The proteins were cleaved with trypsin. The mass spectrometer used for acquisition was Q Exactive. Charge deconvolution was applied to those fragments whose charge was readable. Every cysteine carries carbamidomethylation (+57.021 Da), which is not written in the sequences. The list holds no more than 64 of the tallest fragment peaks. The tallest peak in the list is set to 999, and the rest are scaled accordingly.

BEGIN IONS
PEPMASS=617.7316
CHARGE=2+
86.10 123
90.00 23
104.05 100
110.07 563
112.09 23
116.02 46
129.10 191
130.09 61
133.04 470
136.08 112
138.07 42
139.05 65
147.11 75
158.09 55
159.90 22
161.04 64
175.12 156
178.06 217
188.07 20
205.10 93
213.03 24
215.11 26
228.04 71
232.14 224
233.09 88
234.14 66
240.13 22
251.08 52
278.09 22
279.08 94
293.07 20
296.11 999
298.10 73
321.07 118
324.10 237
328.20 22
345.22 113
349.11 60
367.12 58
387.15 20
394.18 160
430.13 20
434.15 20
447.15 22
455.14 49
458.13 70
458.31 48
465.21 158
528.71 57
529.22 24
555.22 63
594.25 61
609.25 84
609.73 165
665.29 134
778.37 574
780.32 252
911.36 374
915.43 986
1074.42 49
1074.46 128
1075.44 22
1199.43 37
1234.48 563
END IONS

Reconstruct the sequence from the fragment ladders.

Precursor record: m/z 617.7316 | charge 2+ | neutral mass 1233.449 Da.

Starting from water plus a proton (19.018), the y series reads from the C-terminus:
y1 147.11: +128.09 = K
y2 234.14: +87.03 = S
y3 394.18: +160.04 = C(+57.02)
y4 465.21: +71.03 = A
y5 594.25: +129.04 = E
y6 665.29: +71.04 = A
y7 780.32: +115.03 = D
y8 911.36: +131.04 = M
y9 1074.42: +163.06 = Y
From the last y ion to the intact peptide (MH+): 160.04 = C(+57.02)

The b-ion series, read from the N-terminus, with a start of 1.007 (one proton):
b2 324.10: +323.09 = perhaps C(+57.02) + Y (order unknown)
b3 455.14: +131.04 = M

The match is the peptide CYMDAEACSK. Its calculated mass is 1233.446 Da.

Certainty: 0.99
Peak annotations: M immonium at 104.05; y1-H2O at 129.10; y1-NH3 at 130.09; a1 at 133.04; Y immonium at 136.08; y1 at 147.11; y2 at 234.14; a2 at 296.11; b2 at 324.10; internal-DAEA at 387.15; y3 at 394.18; internal-MDAE at 447.15; b3 at 455.14; y4 at 465.21; y9-H2O++ at 528.71; y5 at 594.25; y6 at 665.29; y7 at 780.32; y8 at 911.36; y9 at 1074.42